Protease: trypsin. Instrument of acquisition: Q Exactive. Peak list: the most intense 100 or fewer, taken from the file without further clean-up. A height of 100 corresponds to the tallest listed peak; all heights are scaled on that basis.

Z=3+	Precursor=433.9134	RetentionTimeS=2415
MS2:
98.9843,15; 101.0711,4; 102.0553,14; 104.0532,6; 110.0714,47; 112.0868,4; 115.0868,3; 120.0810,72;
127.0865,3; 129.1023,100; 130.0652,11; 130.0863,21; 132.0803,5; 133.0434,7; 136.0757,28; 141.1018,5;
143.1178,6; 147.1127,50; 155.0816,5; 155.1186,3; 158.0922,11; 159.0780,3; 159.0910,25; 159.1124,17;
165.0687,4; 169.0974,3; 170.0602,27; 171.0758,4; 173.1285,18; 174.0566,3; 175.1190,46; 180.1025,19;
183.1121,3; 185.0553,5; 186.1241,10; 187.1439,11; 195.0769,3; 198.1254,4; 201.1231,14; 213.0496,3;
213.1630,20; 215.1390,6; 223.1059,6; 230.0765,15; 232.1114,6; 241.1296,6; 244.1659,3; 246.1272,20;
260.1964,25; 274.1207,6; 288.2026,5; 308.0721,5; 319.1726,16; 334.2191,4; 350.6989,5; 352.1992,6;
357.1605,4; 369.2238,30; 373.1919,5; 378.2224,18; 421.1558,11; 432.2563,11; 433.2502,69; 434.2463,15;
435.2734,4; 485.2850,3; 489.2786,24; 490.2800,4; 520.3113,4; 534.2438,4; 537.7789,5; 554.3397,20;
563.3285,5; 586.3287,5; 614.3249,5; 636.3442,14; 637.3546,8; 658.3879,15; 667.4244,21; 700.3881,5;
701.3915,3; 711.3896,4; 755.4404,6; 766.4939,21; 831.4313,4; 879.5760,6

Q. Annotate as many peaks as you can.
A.
  104.0532 imm(M)
  112.0868 imm(R-NH3)
  133.0434 imm(C(cam))
  158.0922 y1-NH3
  175.1190 y1
  334.2191 y6++
  352.1992 y3-NH3
  357.1605 b3-CH4SO
  369.2238 y3
  421.1558 b3
  520.3113 y9++
  534.2438 b4
  554.3397 y5
  667.4244 y6
  766.4939 y7
  879.5760 y8

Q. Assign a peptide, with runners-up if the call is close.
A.
  IM[+15.9949]C[+57.0215]IVLGKPPR, near certain, 99%

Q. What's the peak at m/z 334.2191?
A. m/z 334.2191 corresponds to y6++, i.e. the last 6 residues (LGKPPR), charge 2+.

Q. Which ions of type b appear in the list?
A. b3 and b4.

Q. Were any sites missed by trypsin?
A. No missed sites.

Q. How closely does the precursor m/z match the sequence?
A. Error -1.5 ppm vs. calculated m/z 433.9140.